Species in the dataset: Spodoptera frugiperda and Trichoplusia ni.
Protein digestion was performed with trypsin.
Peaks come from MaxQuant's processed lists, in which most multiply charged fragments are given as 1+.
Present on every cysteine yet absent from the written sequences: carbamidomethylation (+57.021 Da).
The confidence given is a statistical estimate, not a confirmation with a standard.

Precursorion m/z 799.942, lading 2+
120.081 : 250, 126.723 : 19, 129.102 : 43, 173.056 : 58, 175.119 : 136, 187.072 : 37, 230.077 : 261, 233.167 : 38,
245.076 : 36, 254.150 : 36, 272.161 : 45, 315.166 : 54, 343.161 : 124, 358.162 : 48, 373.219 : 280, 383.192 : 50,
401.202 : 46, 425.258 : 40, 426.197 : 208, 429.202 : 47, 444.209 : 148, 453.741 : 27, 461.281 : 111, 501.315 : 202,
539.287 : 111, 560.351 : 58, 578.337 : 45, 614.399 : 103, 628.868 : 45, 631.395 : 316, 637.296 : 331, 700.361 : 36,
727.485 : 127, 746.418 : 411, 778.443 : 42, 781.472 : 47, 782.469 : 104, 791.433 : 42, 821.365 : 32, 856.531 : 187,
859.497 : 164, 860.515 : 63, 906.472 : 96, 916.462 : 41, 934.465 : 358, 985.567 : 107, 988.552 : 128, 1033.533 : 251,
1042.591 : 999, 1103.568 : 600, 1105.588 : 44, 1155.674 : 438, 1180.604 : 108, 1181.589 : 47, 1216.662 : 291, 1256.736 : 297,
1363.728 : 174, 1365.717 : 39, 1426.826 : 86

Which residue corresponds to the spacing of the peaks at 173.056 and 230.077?
For a gap of 57.021, the match is glycine (G), with residue mass 57.021.

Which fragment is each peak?
175.12 [y1], 373.22 [y3], 501.32 [y4], 614.40 [y5], 727.49 [y6], 856.53 [y7], 985.57 [y8], 1042.59 [y9], 1155.67 [y10], 578.34 [y10^2], 628.87 [y11^2], 1426.83 [y13], 173.06 [b1], 230.08 [b2], 343.16 [b3], 444.21 [b4], 426.20 [b4-H2O], 539.29 [b5-H2O], 315.17 [a3], 791.43 [parent-NH3^2], 187.07 [int(GE)], 254.15 [int(GLT-H2O)], 272.16 [int(GLT)], 401.20 [int(TLGE)]

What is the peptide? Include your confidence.
(carb)-EGLTLGEELIKPTR
Confidence in the match: probable, 90%
Other possibilities: none

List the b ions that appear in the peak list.
b1, b2, b3 and b4.